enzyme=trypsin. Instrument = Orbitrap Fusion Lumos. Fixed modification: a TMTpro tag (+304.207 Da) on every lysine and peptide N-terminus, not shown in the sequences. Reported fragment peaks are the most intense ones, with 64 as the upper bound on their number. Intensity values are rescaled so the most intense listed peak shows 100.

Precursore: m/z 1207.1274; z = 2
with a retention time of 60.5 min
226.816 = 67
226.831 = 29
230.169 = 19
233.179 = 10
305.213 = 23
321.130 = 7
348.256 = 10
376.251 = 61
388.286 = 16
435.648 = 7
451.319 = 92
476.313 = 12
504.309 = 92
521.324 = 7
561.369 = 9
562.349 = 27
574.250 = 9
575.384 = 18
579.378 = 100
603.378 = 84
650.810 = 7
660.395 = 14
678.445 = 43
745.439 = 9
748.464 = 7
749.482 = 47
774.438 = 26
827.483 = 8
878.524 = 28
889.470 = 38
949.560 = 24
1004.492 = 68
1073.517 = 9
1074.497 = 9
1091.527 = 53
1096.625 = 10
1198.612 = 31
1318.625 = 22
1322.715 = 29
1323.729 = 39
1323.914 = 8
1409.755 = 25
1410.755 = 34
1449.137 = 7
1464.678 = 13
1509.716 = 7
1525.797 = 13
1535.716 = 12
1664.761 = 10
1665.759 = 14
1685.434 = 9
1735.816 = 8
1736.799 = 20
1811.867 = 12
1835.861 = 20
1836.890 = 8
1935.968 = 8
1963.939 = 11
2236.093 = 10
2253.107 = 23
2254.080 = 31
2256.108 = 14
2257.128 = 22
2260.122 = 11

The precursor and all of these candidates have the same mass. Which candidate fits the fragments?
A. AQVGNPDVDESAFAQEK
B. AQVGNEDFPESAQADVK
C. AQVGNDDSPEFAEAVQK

C

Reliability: almost certain
Peak assignments: y1 451.319 | y2 579.378 | y3 678.445 | y4 749.482 | y5 878.524 | y6 949.560 | y7 1096.625 | y9 1322.715 | y10 1409.755 | b1 376.251 | b2 504.309 | b3 603.378 | b4 660.395 | b5 774.438 | b6 889.470 | b7 1004.492 | b8 1091.527 | b11 1464.678 | b12 1535.716 | b13 1664.761 | b14 1735.816 | y2-H2O 561.369 | y2-NH3 562.349 | y13-NH3 1736.799 | b8-H2O 1073.517 | b8-NH3 1074.497 | a1 348.256 | a2 476.313 | a3 575.384 | precursor-NH3++ 1198.612 | PEFAE internal 574.250 | whole tag 305.213 | y9 isotope 1323.729 | y10 isotope 1410.755 | b13 isotope 1665.759